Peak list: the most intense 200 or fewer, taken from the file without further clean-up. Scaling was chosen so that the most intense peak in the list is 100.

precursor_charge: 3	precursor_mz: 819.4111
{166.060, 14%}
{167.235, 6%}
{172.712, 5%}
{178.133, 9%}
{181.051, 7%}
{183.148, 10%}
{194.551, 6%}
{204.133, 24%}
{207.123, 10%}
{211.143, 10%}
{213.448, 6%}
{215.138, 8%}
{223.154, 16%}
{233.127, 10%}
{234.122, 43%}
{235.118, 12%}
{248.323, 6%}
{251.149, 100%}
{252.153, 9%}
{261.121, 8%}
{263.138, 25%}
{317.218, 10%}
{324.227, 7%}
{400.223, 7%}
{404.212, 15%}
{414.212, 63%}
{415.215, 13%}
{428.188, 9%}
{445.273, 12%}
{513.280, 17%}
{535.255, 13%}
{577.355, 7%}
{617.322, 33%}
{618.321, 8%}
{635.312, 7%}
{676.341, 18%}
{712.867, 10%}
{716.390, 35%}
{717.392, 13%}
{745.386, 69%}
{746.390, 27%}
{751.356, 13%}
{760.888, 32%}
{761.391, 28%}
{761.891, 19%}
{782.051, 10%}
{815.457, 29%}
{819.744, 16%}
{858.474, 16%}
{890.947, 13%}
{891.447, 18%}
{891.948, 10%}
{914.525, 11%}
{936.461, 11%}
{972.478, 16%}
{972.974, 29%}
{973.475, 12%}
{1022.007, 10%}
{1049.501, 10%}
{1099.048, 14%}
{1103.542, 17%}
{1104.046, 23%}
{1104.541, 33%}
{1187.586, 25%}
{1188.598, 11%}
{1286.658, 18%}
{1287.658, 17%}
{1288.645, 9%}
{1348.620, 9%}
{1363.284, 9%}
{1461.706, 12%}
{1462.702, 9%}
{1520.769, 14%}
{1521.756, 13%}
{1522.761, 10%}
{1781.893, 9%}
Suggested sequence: LHYVYPYPHVDDVIPLMAEGK
P(correct): 0.99
Mods: none
Monoisotopic mass: 2455.2246 Da
Precursor error: -5.3 ppm
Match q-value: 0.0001
Observed mass: 2455.211 Da
Residues whose order the peaks leave open: L1-H2, P6-Y7, P8-H9, D11-V13, P15-L16, A18-E19, G20-K21
Peaks accounted for: y2 (204.133), y4 (404.212), y5 (535.255), y7 (745.386), y8 (858.474), y11 (1187.586), y12 (1286.658), y14 (1520.769), y14 2+ (760.888), y16 2+ (890.947), y17 2+ (972.478), y18 2+ (1022.007), y19 2+ (1103.542), b2 (251.149), b3 (414.212), b4 (513.280), b5 (676.341), b7 (936.461), a2 (223.154), internal IP-CO (183.148), internal PH-CO (207.123), internal IP (211.143), internal YP-CO (233.127), internal PH (235.118), internal YP (261.121), internal YV (263.138), internal IPL (324.227), b2 isotope (252.153), b3 isotope (415.215), y7 isotope (746.390), y14 2+ isotope (761.391), y14 2+ 2nd isotope (761.891), y16 2+ isotope (891.447), y16 2+ 2nd isotope (891.948), y17 2+ isotope (972.974), y17 2+ 2nd isotope (973.475), y19 2+ isotope (1104.046), y19 2+ 2nd isotope (1104.541), y11 isotope (1188.598), y12 isotope (1287.658)

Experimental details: Protein digestion was performed with trypsin. Data were collected with HCD fragmentation on Orbitrap Fusion Lumos.